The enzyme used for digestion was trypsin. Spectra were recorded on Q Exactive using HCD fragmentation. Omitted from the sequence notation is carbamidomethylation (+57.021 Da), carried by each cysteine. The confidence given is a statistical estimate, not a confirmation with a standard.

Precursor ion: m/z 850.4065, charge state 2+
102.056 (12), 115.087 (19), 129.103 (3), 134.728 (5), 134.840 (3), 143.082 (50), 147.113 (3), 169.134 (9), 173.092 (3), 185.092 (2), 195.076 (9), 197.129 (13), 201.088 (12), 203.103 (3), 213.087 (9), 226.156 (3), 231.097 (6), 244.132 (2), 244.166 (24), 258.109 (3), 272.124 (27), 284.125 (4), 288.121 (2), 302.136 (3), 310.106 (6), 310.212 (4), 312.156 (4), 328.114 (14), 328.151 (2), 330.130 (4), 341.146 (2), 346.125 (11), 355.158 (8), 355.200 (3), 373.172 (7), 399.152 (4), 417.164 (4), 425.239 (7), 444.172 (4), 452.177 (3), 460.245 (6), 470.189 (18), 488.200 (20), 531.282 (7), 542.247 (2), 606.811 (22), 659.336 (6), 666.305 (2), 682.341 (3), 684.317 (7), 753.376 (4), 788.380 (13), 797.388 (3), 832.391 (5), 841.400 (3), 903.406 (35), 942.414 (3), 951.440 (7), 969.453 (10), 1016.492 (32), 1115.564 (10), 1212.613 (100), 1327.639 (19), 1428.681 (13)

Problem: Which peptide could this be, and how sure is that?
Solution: AAETDPVIDEQASEPK, probability 0.99

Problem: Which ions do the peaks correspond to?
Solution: {"y1": 147.113, "y2": 244.166, "y4": 460.245, "y5": 531.282, "y6": 659.336, "y7": 788.380, "y8": 903.406, "y9": 1016.492, "y10": 1115.564, "y11": 1212.613, "y11++": 606.811, "y12": 1327.639, "y13": 1428.681, "b2": 143.082, "b3": 272.124, "b4": 373.172, "b5": 488.200, "b7": 684.317, "y1-H2O": 129.103, "y2-H2O": 226.156, "y3-H2O": 355.200, "b4-H2O": 355.158, "b5-H2O": 470.189, "b7-H2O": 666.305, "a2": 115.087, "a3": 244.132, "precursor-H2O++": 841.400, "int. PV-CO": 169.134, "int. AE-CO": 173.092, "int. DP-CO": 185.092, "int. PV": 197.129, "int. AE": 201.088, "int. ET-CO": 203.103, "int. DP": 213.087, "int. ET": 231.097, "int. EQ": 258.109, "int. AET-H2O": 284.125, "int. ASE": 288.121, "int. AET": 302.136, "int. PVI": 310.212, "int. DPV": 312.156, "int. ETD-H2O": 328.114, "int. ETD": 346.125, "int. AETD": 417.164, "int. DPVI": 425.239, "int. DEQA": 444.172, "int. PVIDEQ": 682.341, "immonium E": 102.056}

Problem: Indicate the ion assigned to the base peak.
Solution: The ion y11 accounts for m/z 1212.613: the last 11 residues (PVIDEQASEPK), charge 1+.

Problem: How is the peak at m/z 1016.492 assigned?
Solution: m/z 1016.492 is due to y9, that is, the last 9 residues (IDEQASEPK), charge 1+.

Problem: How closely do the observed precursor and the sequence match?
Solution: m/z calculated: 850.4047. Resulting error: +2.1 ppm.